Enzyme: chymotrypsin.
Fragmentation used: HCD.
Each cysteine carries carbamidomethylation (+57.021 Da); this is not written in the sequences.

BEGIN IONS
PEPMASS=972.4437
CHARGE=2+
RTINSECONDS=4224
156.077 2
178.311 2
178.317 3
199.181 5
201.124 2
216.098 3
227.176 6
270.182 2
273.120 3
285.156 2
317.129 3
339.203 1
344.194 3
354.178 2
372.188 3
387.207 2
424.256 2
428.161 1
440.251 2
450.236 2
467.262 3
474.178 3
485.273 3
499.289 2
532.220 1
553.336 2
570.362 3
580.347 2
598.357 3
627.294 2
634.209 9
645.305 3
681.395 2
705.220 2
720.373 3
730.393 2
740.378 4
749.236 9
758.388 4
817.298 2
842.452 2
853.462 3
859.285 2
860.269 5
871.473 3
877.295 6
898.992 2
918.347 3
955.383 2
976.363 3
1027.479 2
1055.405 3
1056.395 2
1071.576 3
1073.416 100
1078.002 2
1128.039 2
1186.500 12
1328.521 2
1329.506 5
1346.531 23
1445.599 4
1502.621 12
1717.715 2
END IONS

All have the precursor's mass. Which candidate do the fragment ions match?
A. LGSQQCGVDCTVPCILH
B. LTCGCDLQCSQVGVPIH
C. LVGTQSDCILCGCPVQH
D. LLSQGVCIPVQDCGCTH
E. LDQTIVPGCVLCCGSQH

Candidate D: LLSQGVCIPVQDCGCTH.

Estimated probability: 0.99
Peaks accounted for:
m/z 156.08: y1
m/z 199.18: a2
m/z 201.12: int. LS
m/z 216.10: int. SQ
m/z 227.18: b2
m/z 273.12: int. SQG
m/z 285.16: int. QGV
m/z 317.13: int. GVC
m/z 372.19: int. SQGV
m/z 424.26: b4-18
m/z 474.18: y4
m/z 499.29: b5
m/z 570.36: a6
m/z 580.35: b6-18
m/z 598.36: b6
m/z 634.21: y5
m/z 730.39: a7
m/z 740.38: b7-18
m/z 749.24: y6
m/z 758.39: b7
m/z 853.46: b8-18
m/z 859.29: y7-18
m/z 860.27: y7-17
m/z 871.47: b8
m/z 877.30: y7
m/z 976.36: y8
m/z 1055.41: y9-18
m/z 1056.40: y9-17
m/z 1073.42: y9
m/z 1186.50: y10
m/z 1328.52: y11-18
m/z 1329.51: y11-17
m/z 1346.53: y11
m/z 1445.60: y12
m/z 1502.62: y13
m/z 1717.72: y15